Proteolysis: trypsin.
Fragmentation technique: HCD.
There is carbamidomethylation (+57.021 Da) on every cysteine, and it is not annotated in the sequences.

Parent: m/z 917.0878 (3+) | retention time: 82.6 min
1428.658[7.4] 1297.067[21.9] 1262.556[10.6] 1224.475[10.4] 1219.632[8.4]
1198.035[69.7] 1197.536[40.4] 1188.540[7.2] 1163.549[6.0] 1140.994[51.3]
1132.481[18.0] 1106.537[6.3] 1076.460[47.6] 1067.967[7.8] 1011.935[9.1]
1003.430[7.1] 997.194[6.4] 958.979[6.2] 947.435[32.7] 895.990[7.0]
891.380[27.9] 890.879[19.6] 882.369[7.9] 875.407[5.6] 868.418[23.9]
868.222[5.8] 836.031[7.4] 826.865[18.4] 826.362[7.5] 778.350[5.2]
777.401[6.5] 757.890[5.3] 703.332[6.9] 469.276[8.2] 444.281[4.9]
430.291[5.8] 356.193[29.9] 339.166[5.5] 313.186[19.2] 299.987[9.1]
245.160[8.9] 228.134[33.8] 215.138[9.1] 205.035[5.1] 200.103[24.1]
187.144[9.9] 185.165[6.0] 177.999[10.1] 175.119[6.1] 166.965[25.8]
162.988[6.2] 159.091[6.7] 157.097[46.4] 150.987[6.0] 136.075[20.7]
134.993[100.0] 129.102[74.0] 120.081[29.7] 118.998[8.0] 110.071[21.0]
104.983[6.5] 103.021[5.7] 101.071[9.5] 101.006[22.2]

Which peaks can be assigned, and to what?
- a1, 129.102
- y20 2+ M+1, 1198.035
- y19 2+, 1140.994
- y18 2+, 1076.460
- b1, 157.097
- y20 2+, 1197.536
- b2, 228.134
- y16 2+, 947.435
- b3, 356.193
- y15 2+ M+1, 891.380
- int AQ, 200.103
- y22 2+, 1297.067
- y15 2+, 890.879
- int AQL, 313.186
- y19-NH3 2+, 1132.481
- Imm-Q, 101.071
- y17 2+, 1011.935
- b4, 469.276
- y15-NH3 2+, 882.369
- y18-NH3 2+, 1067.967
- y14 2+, 826.362
- y20-H2O 2+, 1188.540
- y17-NH3 2+, 1003.430
- y1, 175.119
- y3, 430.291
- b3-NH3, 339.166

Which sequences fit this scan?
[Carbamyl]-IAQLEEELEEEQGNMEAMSDRVR
Match probability: 99%
Alternative assignments: none found

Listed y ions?
y1, y3, y14, y15, y16, y17, y18, y19, y20 and y22.

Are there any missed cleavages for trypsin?
1; cleavage was missed after R21.

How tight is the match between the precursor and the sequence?
The error is +3.1 ppm relative to the theoretical m/z of 917.0850.